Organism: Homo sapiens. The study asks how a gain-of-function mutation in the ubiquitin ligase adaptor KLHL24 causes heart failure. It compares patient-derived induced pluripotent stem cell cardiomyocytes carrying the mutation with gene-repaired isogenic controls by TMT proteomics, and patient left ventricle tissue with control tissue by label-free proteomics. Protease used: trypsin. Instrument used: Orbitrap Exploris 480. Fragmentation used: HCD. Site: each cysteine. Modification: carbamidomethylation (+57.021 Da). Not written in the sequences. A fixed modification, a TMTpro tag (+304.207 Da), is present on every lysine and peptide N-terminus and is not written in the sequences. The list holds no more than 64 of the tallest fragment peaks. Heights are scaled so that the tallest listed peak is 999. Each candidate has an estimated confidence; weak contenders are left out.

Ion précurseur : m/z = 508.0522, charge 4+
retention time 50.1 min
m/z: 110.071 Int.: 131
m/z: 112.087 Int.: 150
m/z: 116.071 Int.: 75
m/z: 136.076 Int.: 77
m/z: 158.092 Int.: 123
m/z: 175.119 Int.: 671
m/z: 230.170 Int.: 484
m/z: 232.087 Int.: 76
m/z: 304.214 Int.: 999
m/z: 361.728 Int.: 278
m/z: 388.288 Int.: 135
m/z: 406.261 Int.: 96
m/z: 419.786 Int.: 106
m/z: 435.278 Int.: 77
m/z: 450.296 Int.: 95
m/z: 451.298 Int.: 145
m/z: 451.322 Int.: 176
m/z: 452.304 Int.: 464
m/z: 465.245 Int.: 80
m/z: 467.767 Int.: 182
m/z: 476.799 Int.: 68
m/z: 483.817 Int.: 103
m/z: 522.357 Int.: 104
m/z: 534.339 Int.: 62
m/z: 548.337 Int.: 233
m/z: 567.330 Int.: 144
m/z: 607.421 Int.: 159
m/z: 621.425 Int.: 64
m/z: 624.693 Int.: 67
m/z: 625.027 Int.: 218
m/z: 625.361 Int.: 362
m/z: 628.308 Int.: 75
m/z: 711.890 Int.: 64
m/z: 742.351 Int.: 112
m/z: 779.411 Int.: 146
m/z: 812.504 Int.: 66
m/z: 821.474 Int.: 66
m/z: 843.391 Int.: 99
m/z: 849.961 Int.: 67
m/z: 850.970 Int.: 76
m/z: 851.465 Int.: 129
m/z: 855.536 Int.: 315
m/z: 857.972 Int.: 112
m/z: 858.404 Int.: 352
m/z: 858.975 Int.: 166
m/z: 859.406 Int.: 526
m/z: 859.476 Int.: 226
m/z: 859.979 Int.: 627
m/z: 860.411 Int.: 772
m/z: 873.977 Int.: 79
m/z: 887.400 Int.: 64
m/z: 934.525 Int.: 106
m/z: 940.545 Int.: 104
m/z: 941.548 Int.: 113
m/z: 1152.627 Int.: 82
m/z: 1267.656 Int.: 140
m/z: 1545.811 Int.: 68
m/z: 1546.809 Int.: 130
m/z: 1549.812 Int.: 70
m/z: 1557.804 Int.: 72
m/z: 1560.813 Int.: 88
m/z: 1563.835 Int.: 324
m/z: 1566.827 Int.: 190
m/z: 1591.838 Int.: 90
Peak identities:
- 175.12: y1
- 607.42: y2
- 304.21: y2++
- 361.73: y3++
- 934.53: y5
- 467.77: y5++
- 406.26: b1
- 419.79: b2++
- 483.82: b3++
- 548.34: b4++
- 711.89: b7++
- 158.09: y1-NH3
- 112.09: immonium R-NH3
Best candidate: TKQEPDDKR
Certainty: 0.99
PTMs: only the fixed ones; Molecular formula: C69[13C]21H152N18[15N]6O27; Calculated monoisotopic mass: 2028.1785 Da; Share of listed intensity explained: 27%; Cleavages seen: 7 of 8; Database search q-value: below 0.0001; From protein: Phosphoinositide 3-kinase regulatory subunit 4 (PIK3R4, Q99570); Species: Homo sapiens; Observed mass: 2028.180 Da; Residues whose order the peaks leave open: P5-D6